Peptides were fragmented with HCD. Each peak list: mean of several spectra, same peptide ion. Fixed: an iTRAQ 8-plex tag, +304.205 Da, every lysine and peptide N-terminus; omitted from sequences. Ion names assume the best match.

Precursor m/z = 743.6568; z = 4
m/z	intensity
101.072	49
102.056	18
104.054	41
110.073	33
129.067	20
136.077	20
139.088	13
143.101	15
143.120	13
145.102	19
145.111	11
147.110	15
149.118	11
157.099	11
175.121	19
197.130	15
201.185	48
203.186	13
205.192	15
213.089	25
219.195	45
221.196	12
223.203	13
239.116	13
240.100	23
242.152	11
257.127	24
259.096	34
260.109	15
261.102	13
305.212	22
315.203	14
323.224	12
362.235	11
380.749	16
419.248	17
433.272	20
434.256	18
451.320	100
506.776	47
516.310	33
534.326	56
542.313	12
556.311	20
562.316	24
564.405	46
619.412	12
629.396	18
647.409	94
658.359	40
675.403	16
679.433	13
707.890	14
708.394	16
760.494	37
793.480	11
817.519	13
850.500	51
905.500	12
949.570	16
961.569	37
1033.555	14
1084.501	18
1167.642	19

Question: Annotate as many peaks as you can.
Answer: 451.32 -> y1 | 564.41 -> y2 | 679.43 -> y3 | 793.48 -> y4 | 850.50 -> y5 | 949.57 -> y6 | 1167.64 -> y8 | 362.24 -> b1 | 433.27 -> b2 | 534.33 -> b3 | 647.41 -> b4 | 760.49 -> b5 | 817.52 -> b6 | 961.57 -> b8 | 516.31 -> b3-H2O | 629.40 -> b4-H2O | 619.41 -> a4 | 101.07 -> immonium Q | 102.06 -> immonium E | 104.05 -> immonium M | 305.21 -> intact tag

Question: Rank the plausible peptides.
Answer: GATLIGSGIETMQQISMVGNDLK
Confidence: 99%
Other candidates: none

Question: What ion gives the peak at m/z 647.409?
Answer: The ion b4 accounts for m/z 647.409: the first 4 residues (GATL), charge 1+.